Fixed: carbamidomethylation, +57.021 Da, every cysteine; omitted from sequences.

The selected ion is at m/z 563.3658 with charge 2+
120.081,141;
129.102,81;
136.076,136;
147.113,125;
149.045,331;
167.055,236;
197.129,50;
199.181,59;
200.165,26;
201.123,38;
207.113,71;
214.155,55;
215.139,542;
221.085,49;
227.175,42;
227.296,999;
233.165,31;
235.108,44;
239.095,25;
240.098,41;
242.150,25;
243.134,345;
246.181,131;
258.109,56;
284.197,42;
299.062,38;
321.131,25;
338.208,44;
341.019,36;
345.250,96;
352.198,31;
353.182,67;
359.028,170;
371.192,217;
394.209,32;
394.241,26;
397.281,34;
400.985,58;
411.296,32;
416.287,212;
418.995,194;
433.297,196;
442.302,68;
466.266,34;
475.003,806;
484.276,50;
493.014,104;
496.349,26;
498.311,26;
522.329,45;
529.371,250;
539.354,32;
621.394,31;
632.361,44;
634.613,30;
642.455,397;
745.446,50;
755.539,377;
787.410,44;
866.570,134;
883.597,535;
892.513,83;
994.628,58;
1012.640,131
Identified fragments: y1 (147.113); y2 (246.181); y3 (345.250); y4 (416.287); y5 (529.371); y6 (642.455); y7 (755.539); y8 (883.597); y8++ (442.302); y9 (1012.640); b2 (243.134); b3 (371.192); b4 (484.276); y1-H2O (129.102); y8-NH3 (866.570); y9-H2O (994.628); y9-NH3++ (498.311); b3-H2O (353.182); b4-H2O (466.266); a2 (215.139); LL-CO internal (199.181); QL-CO internal (214.155); LL internal (227.175); EQ-H2O internal (240.098); QL internal (242.150); EQ internal (258.109); LAV internal (284.197); LLAV internal (397.281); LLLA internal (411.296)
Ranking:
* LEQLLLAVVK, probability 0.99
Calculated mass: 1124.7169 Da; Error: +0.1 ppm; Intensity explained: 50%; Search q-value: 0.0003; Organism: Homo sapiens; Measured neutral mass: 1124.717 Da; Peptide ends: one end was not made by the enzyme; Order taken from the database: none

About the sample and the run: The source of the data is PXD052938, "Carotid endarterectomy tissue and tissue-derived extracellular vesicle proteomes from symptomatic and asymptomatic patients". The sample was obtained from Homo sapiens. Peptides were generated by digestion with trypsin. The instrument in this experiment was Orbitrap Exploris 480; ions were fragmented by HCD.